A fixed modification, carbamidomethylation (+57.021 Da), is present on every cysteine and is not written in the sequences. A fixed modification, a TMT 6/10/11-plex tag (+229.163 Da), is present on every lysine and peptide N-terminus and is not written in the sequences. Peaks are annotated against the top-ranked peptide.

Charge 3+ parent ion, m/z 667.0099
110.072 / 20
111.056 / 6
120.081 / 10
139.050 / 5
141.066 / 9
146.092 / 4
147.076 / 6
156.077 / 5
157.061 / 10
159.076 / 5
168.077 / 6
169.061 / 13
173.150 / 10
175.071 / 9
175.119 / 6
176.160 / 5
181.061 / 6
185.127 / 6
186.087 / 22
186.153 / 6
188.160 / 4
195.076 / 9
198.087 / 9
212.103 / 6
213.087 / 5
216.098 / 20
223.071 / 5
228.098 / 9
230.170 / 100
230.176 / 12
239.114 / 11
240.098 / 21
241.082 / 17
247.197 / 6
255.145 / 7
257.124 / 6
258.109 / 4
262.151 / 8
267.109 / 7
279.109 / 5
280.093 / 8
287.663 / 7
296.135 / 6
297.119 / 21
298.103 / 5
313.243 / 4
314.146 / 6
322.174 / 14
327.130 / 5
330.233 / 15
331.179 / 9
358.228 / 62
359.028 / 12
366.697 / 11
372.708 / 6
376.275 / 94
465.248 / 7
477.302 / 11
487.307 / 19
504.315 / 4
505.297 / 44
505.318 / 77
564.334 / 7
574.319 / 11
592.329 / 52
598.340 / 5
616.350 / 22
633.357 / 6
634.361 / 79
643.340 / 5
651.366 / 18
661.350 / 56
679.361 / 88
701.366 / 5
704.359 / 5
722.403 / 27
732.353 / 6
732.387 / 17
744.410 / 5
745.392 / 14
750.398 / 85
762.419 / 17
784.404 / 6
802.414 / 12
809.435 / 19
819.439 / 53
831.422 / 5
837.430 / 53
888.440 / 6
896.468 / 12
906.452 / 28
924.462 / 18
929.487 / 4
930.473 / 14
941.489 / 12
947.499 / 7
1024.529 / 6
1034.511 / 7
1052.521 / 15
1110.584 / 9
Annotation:
y1 +K 376.275
y2 +E 505.318
y3 +E 634.361
y4 +Q 762.419
y5 +G 819.439
y6 +Q 947.499
b1 +Q 358.228
b2 +F 505.297
b3 +S 592.329
b4 +S 679.361
b5 +A 750.398
b6 +S 837.430
b7 +S 924.462
b8 +Q 1052.521
y2-H2O 487.307
y3-H2O 616.350
y4-H2O 744.410
y4-NH3 745.392
y4-H2O²⁺ 372.708
y5-NH3 802.414
y6-H2O 929.487
y6-NH3 930.473
y6-H2O²⁺ 465.248
b3-H2O 574.319
b4-H2O 661.350
b5-H2O 732.387
b7-H2O 906.452
b8-H2O 1034.511
a1 330.233
a2 477.302
a3 564.334
a4 651.366
a5 722.403
a6 809.435
a7 896.468
a8 1024.529
int. SA-H2O 141.066
int. SS-CO 147.076
int. SS-H2O 157.061
int. SA 159.076
int. SS 175.071
int. QG 186.087
int. SQ-H2O 198.087
int. SQ 216.098
int. QE-H2O 240.098
int. QQ 257.124
int. QE 258.109
int. QQG 314.146
imm F 120.081
intact tag 230.170
Top candidate: QFSSASSQQGQEEK [very strong]
Mods: only the fixed ones
Theoretical neutral mass: 1998.0060 Da
Mass error: +0.9 ppm
Intensity explained: 77%
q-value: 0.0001
Species: Homo sapiens
Measured neutral mass: 1998.008 Da

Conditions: In terms of species, the sample is from Homo sapiens. Experimental condition: run type: fraction series; material: cells; fraction: 3. Enzymatic digestion was performed using trypsin. The peptide ions were fragmented by HCD; the mass spectrometer was Q Exactive HF.